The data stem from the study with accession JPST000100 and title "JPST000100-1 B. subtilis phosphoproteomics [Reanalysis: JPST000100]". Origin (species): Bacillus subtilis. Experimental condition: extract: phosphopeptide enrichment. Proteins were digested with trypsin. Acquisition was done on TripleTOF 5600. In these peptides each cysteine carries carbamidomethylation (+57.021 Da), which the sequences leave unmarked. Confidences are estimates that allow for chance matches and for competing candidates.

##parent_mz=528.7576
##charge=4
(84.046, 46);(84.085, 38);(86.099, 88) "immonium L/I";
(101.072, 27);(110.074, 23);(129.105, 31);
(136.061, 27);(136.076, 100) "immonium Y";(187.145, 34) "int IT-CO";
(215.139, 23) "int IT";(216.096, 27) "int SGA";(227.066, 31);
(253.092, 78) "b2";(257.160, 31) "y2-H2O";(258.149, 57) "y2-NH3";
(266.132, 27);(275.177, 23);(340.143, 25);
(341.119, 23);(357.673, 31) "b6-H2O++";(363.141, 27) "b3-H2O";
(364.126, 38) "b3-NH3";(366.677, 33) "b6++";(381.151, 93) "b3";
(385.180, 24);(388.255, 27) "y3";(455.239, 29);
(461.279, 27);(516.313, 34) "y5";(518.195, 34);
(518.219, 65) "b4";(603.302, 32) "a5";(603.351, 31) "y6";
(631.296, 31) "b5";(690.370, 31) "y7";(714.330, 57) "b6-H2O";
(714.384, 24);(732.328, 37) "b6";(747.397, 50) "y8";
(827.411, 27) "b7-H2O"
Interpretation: DHQHITIQDNYGSSGALQK
Assignment confidence: 0.99
Also possible: none close
Mods: none
Formula: C89H138N28O32
Error: -0.9 ppm
Matched intensity: 70%
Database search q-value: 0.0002
From protein: Putative ABC transporter substrate-binding lipoprotein YvgL (yvgL, O32208)
Location: 58-76
Protein's organism: Bacillus subtilis
Measured neutral mass: 2111.001 Da